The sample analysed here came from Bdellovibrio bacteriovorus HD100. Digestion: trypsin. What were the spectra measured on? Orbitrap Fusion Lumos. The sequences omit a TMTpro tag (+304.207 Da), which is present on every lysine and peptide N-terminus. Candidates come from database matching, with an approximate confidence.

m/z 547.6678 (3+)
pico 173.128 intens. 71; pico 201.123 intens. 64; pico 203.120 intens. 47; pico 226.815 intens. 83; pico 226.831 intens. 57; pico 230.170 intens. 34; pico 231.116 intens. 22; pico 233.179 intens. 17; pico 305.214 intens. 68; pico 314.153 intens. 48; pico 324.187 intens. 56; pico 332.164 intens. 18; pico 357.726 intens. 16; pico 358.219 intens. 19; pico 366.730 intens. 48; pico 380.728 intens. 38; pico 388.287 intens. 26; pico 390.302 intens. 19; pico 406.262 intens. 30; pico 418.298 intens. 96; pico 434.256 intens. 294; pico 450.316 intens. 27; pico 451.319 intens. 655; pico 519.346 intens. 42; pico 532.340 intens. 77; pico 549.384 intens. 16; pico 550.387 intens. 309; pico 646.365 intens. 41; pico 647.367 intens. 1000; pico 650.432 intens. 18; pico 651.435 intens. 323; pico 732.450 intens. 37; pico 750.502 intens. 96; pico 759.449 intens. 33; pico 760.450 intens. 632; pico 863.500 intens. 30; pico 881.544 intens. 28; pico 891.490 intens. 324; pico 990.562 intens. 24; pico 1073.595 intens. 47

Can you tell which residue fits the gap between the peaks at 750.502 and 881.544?
Here the gap is 131.042, a match for methionine (M) with its residue mass of 131.040.

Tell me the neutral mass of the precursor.
Take the m/z, subtract 1.00728, multiply what remains by 3, and you get 1639.982 Da.

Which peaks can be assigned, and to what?
451.319 -> y1 +K, 550.387 -> y2 +V, 651.435 -> y3 +T, 750.502 -> y4 +V, 881.544 -> y5 +M, 418.298 -> b1 +L, 532.340 -> b2 +N, 647.367 -> b3 +D, 760.450 -> b4 +I, 891.490 -> b5 +M, 990.562 -> b6 +V, 1073.595 -> b7-18, 390.302 -> a1, 863.500 -> a5, 173.128 -> int(VT-28), 201.123 -> int(VT), 203.120 -> int(MV-28), 231.116 -> int(MV), 314.153 -> int(MVT-18), 332.164 -> int(MVT), 305.214 -> cleaved tag

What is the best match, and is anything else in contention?
LNDIMVTVK (prob. 99%)